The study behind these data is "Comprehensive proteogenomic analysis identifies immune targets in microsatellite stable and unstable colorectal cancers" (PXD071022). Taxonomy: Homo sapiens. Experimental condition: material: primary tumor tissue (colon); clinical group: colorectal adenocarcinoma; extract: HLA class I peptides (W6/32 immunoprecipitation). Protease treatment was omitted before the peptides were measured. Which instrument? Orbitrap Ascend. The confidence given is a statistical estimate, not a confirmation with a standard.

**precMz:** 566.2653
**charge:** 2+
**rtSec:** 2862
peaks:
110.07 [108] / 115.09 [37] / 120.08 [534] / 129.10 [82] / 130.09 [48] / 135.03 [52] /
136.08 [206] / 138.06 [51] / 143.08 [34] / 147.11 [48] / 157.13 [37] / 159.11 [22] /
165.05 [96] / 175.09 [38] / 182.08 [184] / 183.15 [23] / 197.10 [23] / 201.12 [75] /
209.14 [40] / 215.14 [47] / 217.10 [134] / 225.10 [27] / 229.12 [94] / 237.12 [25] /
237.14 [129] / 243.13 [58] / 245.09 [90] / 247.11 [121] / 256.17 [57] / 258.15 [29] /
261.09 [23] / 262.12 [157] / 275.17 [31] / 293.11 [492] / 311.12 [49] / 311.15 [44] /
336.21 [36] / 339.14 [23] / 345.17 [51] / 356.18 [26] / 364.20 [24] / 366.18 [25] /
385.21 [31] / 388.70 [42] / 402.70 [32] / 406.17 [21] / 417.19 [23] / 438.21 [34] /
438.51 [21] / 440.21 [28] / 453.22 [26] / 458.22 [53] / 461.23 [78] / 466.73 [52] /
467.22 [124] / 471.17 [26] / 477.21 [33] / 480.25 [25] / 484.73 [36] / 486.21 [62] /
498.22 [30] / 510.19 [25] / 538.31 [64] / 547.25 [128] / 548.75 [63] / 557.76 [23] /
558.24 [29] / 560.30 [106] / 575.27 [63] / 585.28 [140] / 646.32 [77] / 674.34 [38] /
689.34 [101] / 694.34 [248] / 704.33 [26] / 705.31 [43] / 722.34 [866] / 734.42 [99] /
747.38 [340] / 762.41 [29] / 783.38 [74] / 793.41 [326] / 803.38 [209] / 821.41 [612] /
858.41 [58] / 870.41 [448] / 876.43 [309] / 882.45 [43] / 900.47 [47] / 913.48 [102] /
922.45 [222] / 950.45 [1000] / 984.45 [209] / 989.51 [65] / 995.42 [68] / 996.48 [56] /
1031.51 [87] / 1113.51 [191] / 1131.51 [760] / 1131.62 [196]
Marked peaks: y1 +Y at 182.08; y2 +E at 311.12; y4 +HV at 547.25; y5 +V at 646.32; y6 +H at 783.38; y7 +S at 870.41; y8 +N at 984.45; b2 +FN at 262.12; b4 +SH at 486.21; b5 +V at 585.28; b6 +H at 722.34; b7 +V at 821.41; b8 +E at 950.45; y2-H2O at 293.11; b2-NH3 at 245.09; b6-H2O at 704.33; b6-NH3 at 705.31; b7-NH3^2 at 402.70; b8-H2O^2 at 466.73; b8-NH3^2 at 467.22; a4 at 458.22; a6 at 694.34; a7 at 793.41; a8 at 922.45; internal SH-CO at 197.10; internal VE-CO at 201.12; internal HV-CO at 209.14; internal SH at 225.10; internal VE at 229.12; internal HV at 237.14; internal VHV at 336.21; internal NSH at 339.14; internal HVE at 366.18; internal NSHV at 438.21; internal SHVH at 461.23; H immonium at 110.07; F immonium at 120.08; Y immonium at 136.08
Suggested sequence: FNSHVHVEY (99%)
Elemental formula: C52H70N14O15 | Calculated monoisotopic mass: 1130.5145 Da | Precursor mass error: +1.4 ppm | Explained intensity: 60% | Bonds covered: 8 of 8 | Protein: Arf-GAP with SH3 domain, ANK repeat and PH domain-containing protein 2 (ASAP2, O43150) | Residues: 681-689 | Species: Homo sapiens
Further peaks fit a co-eluting peptide: AALEGMNGIQK (2+, m/z 566.30): b2 at 143.08; y1 at 147.11; b3 at 256.17; y2 at 275.17; b4 at 385.21; y7 at 747.38; y8 at 876.43; y9 at 989.51